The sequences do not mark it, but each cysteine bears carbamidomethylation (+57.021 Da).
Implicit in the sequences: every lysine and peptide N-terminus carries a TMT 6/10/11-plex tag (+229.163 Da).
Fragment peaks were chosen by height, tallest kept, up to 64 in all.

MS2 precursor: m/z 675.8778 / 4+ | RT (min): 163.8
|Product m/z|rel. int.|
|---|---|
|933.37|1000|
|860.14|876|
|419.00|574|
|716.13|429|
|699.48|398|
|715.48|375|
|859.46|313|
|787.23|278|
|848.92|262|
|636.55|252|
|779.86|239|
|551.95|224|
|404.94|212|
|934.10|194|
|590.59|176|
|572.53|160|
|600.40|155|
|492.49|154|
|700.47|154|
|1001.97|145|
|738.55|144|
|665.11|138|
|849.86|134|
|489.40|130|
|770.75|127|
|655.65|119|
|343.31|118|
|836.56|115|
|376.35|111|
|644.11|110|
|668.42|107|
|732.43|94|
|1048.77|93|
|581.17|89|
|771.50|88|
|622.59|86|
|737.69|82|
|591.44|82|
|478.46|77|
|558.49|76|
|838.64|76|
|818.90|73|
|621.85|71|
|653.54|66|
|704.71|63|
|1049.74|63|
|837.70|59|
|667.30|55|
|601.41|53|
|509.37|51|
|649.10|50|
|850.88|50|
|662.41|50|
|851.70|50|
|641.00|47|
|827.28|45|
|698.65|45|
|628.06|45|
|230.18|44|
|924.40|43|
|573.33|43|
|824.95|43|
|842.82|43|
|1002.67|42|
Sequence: LPCVHFCQPQRPITFTLK
Reliability: 99%
Alternative assignments: none in contention
PTMs: only the fixed ones
Elemental formula: C118[13C]8H200N30[15N]2O29S2
Intensity explained: 56%
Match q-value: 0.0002
Protein: Schlafen family member 11 (SLFN11, Q7Z7L1)
Protein positions: 281-298
Observed mass: 2699.482 Da
Residues the ladder does not order: P2-C3, Q10-R11, P12-I13
Peak annotations:
b1	343.31
y1	376.35
b5++	419.00
y2	489.40
b6++	492.49
b11+++	551.95
y3	590.59
y3 iso1	591.44
b3	600.40
b3 iso1	601.41
y13+++	622.59
b8++	636.55
b14+++	655.65
y9++	667.30
y14+++	668.42
b4	699.48
b4 iso1	700.47
y10++	715.48
y4	737.69
y11++	779.86
b11++	827.28
b5	836.56
b5 iso1	837.70
y5	838.64
y12++	859.46
y13++	933.37
y14++	1001.97
y7	1048.77
y7 iso1	1049.74

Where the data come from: The origin of the sample is Homo sapiens. The sample: run type: fraction series; strain: Jurkat; material: cells; health: T-cell acute lymphoblastic leukemia cell line; time: 4 hours; tmt channels: vehicle (DMSO) x3, ALV1 1 µM, ALV2 1 µM; fraction: 20. Protein digestion was performed with trypsin. Instrument: Orbitrap Fusion Lumos, CID. Low-resolution MS/MS; allow 0.5 m/z on fragment masses.